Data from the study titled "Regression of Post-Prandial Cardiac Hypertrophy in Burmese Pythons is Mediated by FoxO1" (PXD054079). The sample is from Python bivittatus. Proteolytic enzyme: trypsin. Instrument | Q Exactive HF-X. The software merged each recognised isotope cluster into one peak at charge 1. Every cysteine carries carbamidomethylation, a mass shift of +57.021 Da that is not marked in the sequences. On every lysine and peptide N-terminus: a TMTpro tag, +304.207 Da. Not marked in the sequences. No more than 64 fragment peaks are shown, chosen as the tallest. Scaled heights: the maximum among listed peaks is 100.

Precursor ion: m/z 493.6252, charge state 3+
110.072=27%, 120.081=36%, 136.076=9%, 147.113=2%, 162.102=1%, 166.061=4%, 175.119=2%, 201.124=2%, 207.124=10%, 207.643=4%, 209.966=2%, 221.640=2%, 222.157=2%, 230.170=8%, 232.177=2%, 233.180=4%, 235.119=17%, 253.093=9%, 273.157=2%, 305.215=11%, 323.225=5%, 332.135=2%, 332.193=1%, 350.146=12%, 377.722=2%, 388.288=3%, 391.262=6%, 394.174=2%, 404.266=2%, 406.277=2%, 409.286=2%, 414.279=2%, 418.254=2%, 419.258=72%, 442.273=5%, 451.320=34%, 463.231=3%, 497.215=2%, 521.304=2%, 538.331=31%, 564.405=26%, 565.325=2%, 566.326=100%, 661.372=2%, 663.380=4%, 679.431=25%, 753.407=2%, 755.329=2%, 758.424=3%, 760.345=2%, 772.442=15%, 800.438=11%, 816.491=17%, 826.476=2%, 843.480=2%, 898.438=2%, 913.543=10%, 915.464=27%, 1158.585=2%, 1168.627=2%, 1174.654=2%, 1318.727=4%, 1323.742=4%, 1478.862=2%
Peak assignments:
- 451.32: y1 +K
- 564.41: y2 +I
- 679.43: y3 +D
- 816.49: y4 +H
- 913.54: y5 +P
- 419.26: b1 +N
- 566.33: b2 +F
- 663.38: b3 +P
- 800.44: b4 +H
- 915.46: b5 +D
- 898.44: b5-NH3
- 391.26: a1
- 538.33: a2
- 772.44: a4
- 1478.86: prec
- 207.12: internal PH-CO
- 235.12: internal PH
- 253.09: internal HD
- 350.15: internal PHD
- 463.23: internal PHDI
- 497.22: internal FPHD
- 110.07: immonium H
- 120.08: immonium F
- 305.22: whole tag
Best hit: NFPHDIK
Confidence: very strong, 99%
Formula: C56[13C]14H109N13[15N]4O17 | Monoisotopic mass: 1477.8538 Da | Bonds covered: 6 of 6 | Order not fixed by the main ion series: none